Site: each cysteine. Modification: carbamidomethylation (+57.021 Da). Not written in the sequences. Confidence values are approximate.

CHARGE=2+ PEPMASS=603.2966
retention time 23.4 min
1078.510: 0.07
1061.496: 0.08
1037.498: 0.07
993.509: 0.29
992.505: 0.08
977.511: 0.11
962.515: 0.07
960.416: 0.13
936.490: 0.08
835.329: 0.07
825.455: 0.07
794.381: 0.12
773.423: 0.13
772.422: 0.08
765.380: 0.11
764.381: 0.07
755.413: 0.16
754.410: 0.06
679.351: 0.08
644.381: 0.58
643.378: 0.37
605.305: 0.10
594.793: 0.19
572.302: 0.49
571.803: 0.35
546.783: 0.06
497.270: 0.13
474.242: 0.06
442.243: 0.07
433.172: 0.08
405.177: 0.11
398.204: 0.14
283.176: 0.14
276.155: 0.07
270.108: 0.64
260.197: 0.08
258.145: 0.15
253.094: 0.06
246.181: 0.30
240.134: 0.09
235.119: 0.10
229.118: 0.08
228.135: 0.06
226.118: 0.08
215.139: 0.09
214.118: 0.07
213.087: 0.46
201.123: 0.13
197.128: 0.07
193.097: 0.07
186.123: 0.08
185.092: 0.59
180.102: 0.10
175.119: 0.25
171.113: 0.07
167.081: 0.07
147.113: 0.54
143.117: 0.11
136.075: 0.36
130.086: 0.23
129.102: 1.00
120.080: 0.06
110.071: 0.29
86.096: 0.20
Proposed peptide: not identified
Neutral mass: 1204.579 Da

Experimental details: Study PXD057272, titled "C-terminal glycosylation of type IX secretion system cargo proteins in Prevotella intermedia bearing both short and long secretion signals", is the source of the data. This sample is of Prevotella intermedia ATCC 25611 = DSM 20706 origin. Sample details: strain: ATCC 25611; medium: brain-heart infusion and tryptic soy broth with hemin, vitamin K and cysteine; time: 24 h growth. Enzyme: trypsin. Instrument: Orbitrap Fusion Lumos.